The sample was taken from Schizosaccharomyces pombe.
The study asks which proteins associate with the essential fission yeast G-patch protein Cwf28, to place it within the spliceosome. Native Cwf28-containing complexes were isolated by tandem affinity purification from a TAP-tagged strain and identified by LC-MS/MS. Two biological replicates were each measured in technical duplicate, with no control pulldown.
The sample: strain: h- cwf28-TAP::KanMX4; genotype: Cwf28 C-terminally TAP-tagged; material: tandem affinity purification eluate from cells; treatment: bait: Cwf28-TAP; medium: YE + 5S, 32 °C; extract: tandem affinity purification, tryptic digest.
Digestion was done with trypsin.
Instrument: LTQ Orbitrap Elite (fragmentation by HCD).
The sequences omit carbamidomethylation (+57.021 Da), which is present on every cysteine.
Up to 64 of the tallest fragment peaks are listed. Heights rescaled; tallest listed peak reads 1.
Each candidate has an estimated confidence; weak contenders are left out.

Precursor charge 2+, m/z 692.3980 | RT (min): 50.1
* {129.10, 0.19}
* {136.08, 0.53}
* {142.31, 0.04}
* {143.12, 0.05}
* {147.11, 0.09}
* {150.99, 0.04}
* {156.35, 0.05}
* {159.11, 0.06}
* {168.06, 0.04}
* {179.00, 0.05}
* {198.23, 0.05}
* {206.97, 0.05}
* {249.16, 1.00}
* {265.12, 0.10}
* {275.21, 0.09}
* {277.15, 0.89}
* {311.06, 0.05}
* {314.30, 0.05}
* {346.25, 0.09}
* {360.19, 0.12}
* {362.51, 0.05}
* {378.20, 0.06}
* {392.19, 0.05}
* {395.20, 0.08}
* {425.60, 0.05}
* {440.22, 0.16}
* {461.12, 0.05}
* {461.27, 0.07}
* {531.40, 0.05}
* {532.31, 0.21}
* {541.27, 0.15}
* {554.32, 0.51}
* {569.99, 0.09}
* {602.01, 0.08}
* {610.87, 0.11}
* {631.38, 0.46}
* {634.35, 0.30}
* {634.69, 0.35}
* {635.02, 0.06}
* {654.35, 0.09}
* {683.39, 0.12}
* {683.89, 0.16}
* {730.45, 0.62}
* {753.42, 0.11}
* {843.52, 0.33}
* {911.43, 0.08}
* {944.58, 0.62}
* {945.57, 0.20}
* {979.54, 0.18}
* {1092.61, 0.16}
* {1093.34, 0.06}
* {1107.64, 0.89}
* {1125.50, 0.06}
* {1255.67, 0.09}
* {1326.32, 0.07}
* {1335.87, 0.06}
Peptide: YLYTLVVADAKK
Estimated confidence: high, 99%
Elemental formula: C66H106N14O18; Error: +0.4 ppm; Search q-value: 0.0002; Neutral mass: 1382.781 Da; Stretches of unproven order: none
Peak labels:
129.10: y1-H2O
136.08: imm Y
147.11: y1
249.16: a2
265.12: internal YT
275.21: y2
277.15: b2
346.25: y3
360.19: internal LYT-H2O
378.20: internal LYT
440.22: b3
461.27: y4
532.31: y5
541.27: b4
554.32: y10 2+
610.87: y11 2+
631.38: y6
654.35: b5
683.39: p-H2O 2+
683.89: p-NH3 2+
730.45: y7
753.42: b6
843.52: y8
944.58: y9
1107.64: y10